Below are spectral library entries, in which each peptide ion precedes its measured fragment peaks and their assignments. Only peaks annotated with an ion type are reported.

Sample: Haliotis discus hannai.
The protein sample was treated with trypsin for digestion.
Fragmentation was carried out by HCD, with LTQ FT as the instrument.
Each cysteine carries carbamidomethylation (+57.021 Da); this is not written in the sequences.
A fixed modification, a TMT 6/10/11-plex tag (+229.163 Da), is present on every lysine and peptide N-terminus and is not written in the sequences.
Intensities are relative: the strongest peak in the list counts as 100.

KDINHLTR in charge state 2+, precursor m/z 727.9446
m/z=158.092, I=3 y1-NH3
m/z=175.119, I=25 y1
m/z=223.155, I=4 int(HL-CO)
m/z=230.170, I=31 intact tag
m/z=251.150, I=9 int(HL)
m/z=276.166, I=5 y2
m/z=372.223, I=2 y3-NH3
m/z=389.249, I=2 y3
m/z=465.294, I=22 b4++
m/z=508.299, I=3 y4-H2O
m/z=509.281, I=6 y4-NH3
m/z=526.309, I=100 y4
m/z=533.823, I=15 b5++
m/z=559.432, I=3 a1
m/z=587.427, I=8 b1
m/z=590.366, I=8 b6++
m/z=718.940, I=9 precursor-H2O++
m/z=719.436, I=11 precursor-NH3++
m/z=868.461, I=2 y7
m/z=929.580, I=57 b4
m/z=1066.640, I=3 b5
m/z=1179.725, I=2 b6
Confidence: fairly confident